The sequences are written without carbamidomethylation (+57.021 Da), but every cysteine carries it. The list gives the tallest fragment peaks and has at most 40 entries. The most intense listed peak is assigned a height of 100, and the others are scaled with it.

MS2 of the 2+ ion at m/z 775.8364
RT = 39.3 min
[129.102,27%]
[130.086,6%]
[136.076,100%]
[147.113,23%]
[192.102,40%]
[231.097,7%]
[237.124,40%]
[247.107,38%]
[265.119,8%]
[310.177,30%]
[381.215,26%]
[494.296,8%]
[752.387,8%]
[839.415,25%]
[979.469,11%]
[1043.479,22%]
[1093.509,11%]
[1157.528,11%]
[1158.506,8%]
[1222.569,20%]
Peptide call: YTENGM[+15.9949]SEELAYK
Match confidence: 99%
Mods: oxidation on M6 | Molecular formula: C66H99N15O26S | Monoisotopic mass: 1549.6606 Da | Matched intensity: 85% | Bond coverage: 9 of 12 | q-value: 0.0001 | Taxon: Solanum lycopersicum | Measured neutral mass: 1549.658 Da
Fragment matches: 129.102: y1-H2O | 130.086: y1-NH3 | 136.076: imm(Y) | 147.113: y1 | 231.097: int TE | 237.124: a2 | 247.107: b2-H2O | 265.119: b2 | 310.177: y2 | 381.215: y3 | 494.296: y4 | 752.387: y6 | 839.415: y7 | 1043.479: y9 | 1157.528: y10 | 1222.569: y11-CH4SO

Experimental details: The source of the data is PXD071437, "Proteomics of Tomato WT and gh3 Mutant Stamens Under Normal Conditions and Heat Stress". Derived from Solanum lycopersicum. Experimental condition: strain: Micro-Tom; material: stamens from 10 mm floral buds. Proteins were cut into peptides with trypsin. Mass spectrometer used: Q Exactive.